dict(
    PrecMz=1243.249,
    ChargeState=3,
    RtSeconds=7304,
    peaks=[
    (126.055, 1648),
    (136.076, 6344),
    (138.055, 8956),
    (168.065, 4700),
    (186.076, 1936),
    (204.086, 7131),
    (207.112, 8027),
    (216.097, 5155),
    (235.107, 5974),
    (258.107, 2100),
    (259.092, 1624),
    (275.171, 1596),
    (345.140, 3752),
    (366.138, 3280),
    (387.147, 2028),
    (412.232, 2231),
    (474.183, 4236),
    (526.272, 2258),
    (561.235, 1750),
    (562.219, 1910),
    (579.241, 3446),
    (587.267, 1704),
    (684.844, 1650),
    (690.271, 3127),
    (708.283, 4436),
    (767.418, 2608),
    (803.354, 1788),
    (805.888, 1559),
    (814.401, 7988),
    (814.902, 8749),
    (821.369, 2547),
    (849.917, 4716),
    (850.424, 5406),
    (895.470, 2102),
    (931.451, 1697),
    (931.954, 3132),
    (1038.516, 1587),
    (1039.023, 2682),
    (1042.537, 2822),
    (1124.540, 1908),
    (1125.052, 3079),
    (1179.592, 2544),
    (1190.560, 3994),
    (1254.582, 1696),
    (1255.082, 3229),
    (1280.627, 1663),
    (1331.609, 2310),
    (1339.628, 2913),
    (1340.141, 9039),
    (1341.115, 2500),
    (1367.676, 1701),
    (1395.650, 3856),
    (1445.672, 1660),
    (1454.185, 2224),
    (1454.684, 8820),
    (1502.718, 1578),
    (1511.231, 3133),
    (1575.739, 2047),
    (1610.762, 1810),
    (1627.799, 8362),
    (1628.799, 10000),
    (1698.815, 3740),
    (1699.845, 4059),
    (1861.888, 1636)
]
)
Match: AYSQEEITQGLEMGDTLYAPYSTHFQLQNHQK [secure, 99%]
PTMs: none | Bonds covered: 20 of 31 | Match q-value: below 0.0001 | Protein: Retinoic acid-induced protein 3 (Gprc5a, Q8BHL4) | Measured neutral mass: 3726.725 Da
Peak identities: [(136.076, "Y immonium"), (207.112, "a2"), (216.097, "internal SQ"), (235.107, "b2"), (258.107, "internal QE"), (259.092, "internal EE"), (275.171, "y2"), (345.140, "internal SQE"), (387.147, "internal QEE"), (412.232, "y3"), (474.183, "internal SQEE"), (526.272, "y4"), (561.235, "b5-H2O"), (562.219, "b5-NH3"), (579.241, "b5"), (690.271, "b6-H2O"), (708.283, "b6"), (767.418, "y6"), (803.354, "b7-H2O"), (805.888, "y13-NH3^2"), (814.401, "y13^2"), (814.902, "y13^2 iso1"), (821.369, "b7"), (849.917, "y14^2"), (850.424, "y14^2 iso1"), (895.470, "y7"), (931.451, "y15^2"), (931.954, "y15^2 iso1"), (1038.516, "y17^2"), (1039.023, "y17^2 iso1"), (1042.537, "y8"), (1124.540, "y19^2"), (1179.592, "y9"), (1254.582, "y21^2"), (1255.082, "y21^2 iso1"), (1280.627, "y10"), (1331.609, "b12-H2O"), (1339.628, "y23^2"), (1340.141, "y23^2 iso1"), (1367.676, "y11"), (1445.672, "y25-NH3^2"), (1454.185, "y25^2"), (1610.762, "y13-NH3"), (1627.799, "y13"), (1628.799, "y13 iso1"), (1698.815, "y14"), (1861.888, "y15")]

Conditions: This one is from Mus musculus. Conditions of this sample: genotype: wild type; material: lung; extract: integral membrane fraction (carbonate-extracted); time: adult. Peptides were generated by digestion with trypsin.